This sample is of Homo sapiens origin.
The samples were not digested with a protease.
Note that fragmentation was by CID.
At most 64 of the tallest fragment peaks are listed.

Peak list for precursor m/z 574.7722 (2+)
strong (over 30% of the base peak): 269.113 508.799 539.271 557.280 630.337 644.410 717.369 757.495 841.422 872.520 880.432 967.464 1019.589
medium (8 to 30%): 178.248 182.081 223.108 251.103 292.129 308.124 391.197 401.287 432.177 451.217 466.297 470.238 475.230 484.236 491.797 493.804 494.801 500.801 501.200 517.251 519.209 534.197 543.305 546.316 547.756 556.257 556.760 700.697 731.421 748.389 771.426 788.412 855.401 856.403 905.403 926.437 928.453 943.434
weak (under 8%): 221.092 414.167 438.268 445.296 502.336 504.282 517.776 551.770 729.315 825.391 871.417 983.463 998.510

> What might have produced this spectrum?
* SRSWLSYSY - 0.99

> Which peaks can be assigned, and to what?
b7 at 880.43; b5 at 630.34; b8 at 967.46; y2 at 269.11; b6 at 717.37; y4 at 519.21; b8^2+ at 484.24; y3 at 432.18; b8-H2O^2+ at 475.23; y1 at 182.08; y4-H2O at 501.20; b4 at 517.25; y2-H2O at 251.10; internal-RSWL at 543.31; internal-LSYS at 451.22; y7 at 905.40; y3-H2O at 414.17

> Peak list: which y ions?
y1, y2, y3, y4 and y7.